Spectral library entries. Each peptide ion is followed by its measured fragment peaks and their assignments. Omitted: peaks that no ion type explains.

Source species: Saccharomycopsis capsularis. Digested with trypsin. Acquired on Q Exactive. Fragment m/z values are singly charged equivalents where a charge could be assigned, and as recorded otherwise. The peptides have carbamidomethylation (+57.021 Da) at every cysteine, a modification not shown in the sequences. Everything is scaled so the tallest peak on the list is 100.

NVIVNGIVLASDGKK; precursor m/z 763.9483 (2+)
<129.102, 16> <y1-H2O>, <147.112, 6> <y1>, <172.070, 4> <internal-NG>
<185.164, 14> <internal-VI-CO>, <186.123, 100> <a2>, <213.160, 8> <internal-VI>
<214.118, 90> <b2>, <285.154, 6> <internal-NGI>, <327.201, 60> <b3>
<332.229, 10> <y3>, <384.223, 6> <internal-IVNG>, <426.270, 3> <b4>
<447.254, 3> <y4>, <534.285, 5> <y5>, <551.319, 3> <y11²⁺>
<605.320, 8> <y6>, <657.396, 3> <y13²⁺>, <718.407, 11> <y7>
<817.469, 17> <y8>, <987.580, 12> <y10>, <1084.588, 5> <y11-NH3>
<1101.625, 20> <y11>, <1183.654, 4> <y12-NH3>, <1313.756, 7> <y13>
Confidence in the match: almost certain

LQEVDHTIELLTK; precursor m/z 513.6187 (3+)
<102.055, 12> <Imm-E>, <110.071, 97> <Imm-H>, <129.102, 100> <y1-H2O>
<130.086, 63> <y1-NH3>, <147.113, 82> <y1>, <225.124, 41> <b2-NH3>
<230.151, 14> <y2-H2O>, <242.150, 32> <b2>, <248.160, 63> <y2>
<361.242, 14> <y3>, <474.327, 25> <y4>, <477.782, 8> <y8²⁺>
<526.298, 13> <y9-H2O²⁺>, <526.790, 9> <y9-NH3²⁺>, <535.293, 13> <y9²⁺>
<716.456, 21> <y6>, <806.363, 12> <b7-NH3>, <817.492, 23> <y7>
<1069.585, 11> <y9>, <1279.671, 25> <y11-H2O>, <1408.724, 50> <y12-NH3>
Confidence in the match: almost certain

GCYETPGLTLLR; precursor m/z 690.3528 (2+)
<133.043, 7> <Imm-C(cam)>, <136.075, 55> <Imm-Y>, <143.117, 5> <internal-GL-CO>
<155.081, 9> <internal-PG>, <158.092, 4> <y1-NH3>, <171.112, 5> <internal-GL>
<175.118, 19> <y1>, <190.064, 7> <a2>, <197.128, 5> <internal-LT-H2O>
<215.138, 19> <internal-LT>, <218.059, 43> <b2>, <265.118, 6> <internal-YE-CO>
<268.164, 9> <internal-PGL>, <288.202, 3> <y2>, <293.112, 14> <internal-YE>
<376.148, 3> <internal-YET-H2O>, <381.121, 5> <b3>, <385.250, 4> <y7²⁺>
<394.159, 6> <internal-YET>, <401.286, 4> <y3>, <502.333, 5> <y4>
<672.440, 7> <y6>, <769.489, 100> <y7>, <870.534, 31> <y8>
<999.581, 14> <y9>, <1162.632, 19> <y10>
Confidence in the match: almost certain

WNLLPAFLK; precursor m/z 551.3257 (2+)
<120.081, 58> <Imm-F>, <129.102, 14> <y1-H2O>, <130.086, 11> <y1-NH3>
<147.113, 18> <y1>, <159.091, 100> <Imm-W>, <260.196, 8> <y2>
<284.103, 40> <b2-NH3>, <301.128, 22> <b2>, <316.166, 45> <internal-PAF>
<407.264, 12> <y3>, <414.216, 4> <b3>, <429.247, 14> <internal-LPAF>
<478.304, 4> <y4>, <575.354, 74> <y5>, <688.439, 9> <y6>
<801.513, 4> <y7>, <915.561, 6> <y8>
Confidence in the match: almost certain

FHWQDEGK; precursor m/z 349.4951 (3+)
<101.107, 4> <Imm-K>, <102.055, 14> <Imm-E>, <110.071, 59> <Imm-H>
<120.080, 100> <Imm-F>, <129.102, 74> <y1-H2O>, <130.085, 31> <y1-NH3>
<147.112, 40> <y1>, <159.091, 37> <Imm-W>, <186.123, 18> <y2-H2O>
<187.107, 11> <y2-NH3>, <204.133, 57> <y2>, <257.138, 17> <a2>
<285.133, 76> <b2>, <315.165, 39> <y3-H2O>, <324.143, 15> <internal-HW>
<333.176, 8> <y3>, <448.200, 9> <y4>, <471.210, 13> <b3>
<559.230, 6> <y5-NH3>
Confidence in the match: almost certain

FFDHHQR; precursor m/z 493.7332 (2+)
<101.071, 3> <Imm-Q>, <110.071, 36> <Imm-H>, <112.087, 2> <Imm-R-NH3>
<120.080, 100> <Imm-F>, <158.092, 3> <y1-NH3>, <175.118, 18> <y1>
<225.098, 4> <internal-DH-CO>, <253.092, 5> <internal-DH>, <266.124, 4> <internal-HQ>
<267.148, 21> <a2>, <275.123, 5> <internal-HH>, <286.150, 4> <y2-NH3>
<295.142, 2> <b2>, <303.176, 13> <y2>, <390.150, 1> <internal-DHH>
<423.206, 4> <y3-NH3>, <440.234, 31> <y3>, <518.208, 1> <internal-DHHQ>
<560.264, 1> <y4-NH3>, <577.292, 59> <y4>, <674.305, 6> <y5-H2O>
<675.293, 3> <y5-NH3>, <692.319, 26> <y5>, <821.375, 8> <y6-H2O>
<839.386, 8> <y6>
Confidence in the match: almost certain